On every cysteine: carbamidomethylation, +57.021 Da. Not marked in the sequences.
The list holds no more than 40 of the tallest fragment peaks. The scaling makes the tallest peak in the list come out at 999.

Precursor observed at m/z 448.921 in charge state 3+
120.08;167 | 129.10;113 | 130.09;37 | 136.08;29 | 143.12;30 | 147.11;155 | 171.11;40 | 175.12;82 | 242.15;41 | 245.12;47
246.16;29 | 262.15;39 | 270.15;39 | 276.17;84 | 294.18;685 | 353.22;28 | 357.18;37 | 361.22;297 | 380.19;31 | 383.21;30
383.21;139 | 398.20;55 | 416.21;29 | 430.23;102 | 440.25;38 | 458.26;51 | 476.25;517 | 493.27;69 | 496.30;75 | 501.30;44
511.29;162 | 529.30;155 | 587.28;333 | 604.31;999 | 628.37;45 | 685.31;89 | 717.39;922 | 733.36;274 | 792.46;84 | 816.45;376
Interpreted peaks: a2 143.12, b2 171.11, y1 175.12, b3 242.15, y2-NH3 245.12, y2 262.15, int LQD 357.18, y3 361.22, b5-H2O 398.20, b5 416.21, y4 476.25, a6 501.30, b6-H2O 511.29, b6 529.30, y5-NH3 587.28, y5 604.31, b7 628.37, y6 717.39, y7 816.45
Call: VAASSLVLQDVSR
Probability: 99%
Modifications: none; Elemental formula: C57H101N17O20; Calculated monoisotopic mass: 1343.7409 Da; Intensity explained: 64%; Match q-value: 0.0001

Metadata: Sample: Chlamydomonas reinhardtii. The study examines how UV-B exposure changes the proteome of the green alga Chlamydomonas reinhardtii, with attention to photoprotection and light-harvesting complex proteins. Cells were exposed to UV-B or kept under a UV-B-blocking filter, both under dim white light, for 16 h, in three biological replicates each. The sample: material: cells, membrane-enriched pellet; treatment: control (UV-B blocked); time: 16 h; medium: High Salt Medium. The protein sample was treated with trypsin for digestion. Acquisition was done on Q Exactive HF.